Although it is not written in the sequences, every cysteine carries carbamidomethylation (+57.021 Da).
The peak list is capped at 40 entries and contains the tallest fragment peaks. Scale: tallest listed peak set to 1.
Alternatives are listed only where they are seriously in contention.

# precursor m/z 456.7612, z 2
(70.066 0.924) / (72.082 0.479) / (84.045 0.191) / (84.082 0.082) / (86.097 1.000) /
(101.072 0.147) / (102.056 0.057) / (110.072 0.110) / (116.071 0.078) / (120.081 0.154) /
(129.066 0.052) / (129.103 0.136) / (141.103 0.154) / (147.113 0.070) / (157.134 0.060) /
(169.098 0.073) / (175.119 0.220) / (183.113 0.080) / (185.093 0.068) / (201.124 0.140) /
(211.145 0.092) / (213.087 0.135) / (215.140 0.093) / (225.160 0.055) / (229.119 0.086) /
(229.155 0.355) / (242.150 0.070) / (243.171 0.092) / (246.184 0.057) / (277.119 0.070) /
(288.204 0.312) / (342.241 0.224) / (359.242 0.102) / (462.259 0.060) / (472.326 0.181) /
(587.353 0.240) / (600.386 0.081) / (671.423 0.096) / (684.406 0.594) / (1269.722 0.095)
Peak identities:
175.119  y1
359.242  y3
472.326  y4
587.353  y5
684.406  y6
229.119  b2
201.124  a2
185.093  int. DP-CO
213.087  int. DP
70.066  imm(P)
86.097  imm(L/I)
Best candidate: LDPDLLAR
Chance of being right: 0.99
Next best: none close
Modified residues: none | Calculated mass: 911.5076 Da | Intensity explained: 50% | Bonds covered: 5 of 7 | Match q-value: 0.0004 | Protein match: Lipid II isoglutaminyl synthase (glutamine-hydrolyzing) subunit MurT (murT, A0ABY3ZEP3) | Residues: 45-52 | Neutral mass: 911.508 Da

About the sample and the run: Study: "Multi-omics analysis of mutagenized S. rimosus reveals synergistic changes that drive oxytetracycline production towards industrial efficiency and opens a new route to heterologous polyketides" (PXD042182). In terms of species, the sample is from Streptomyces rimosus subsp. rimosus. Recorded for this sample: material: cells. Protease: trypsin. Data acquired on Q Exactive HF. Peaks come from MaxQuant's processed lists, in which most multiply charged fragments are given as 1+.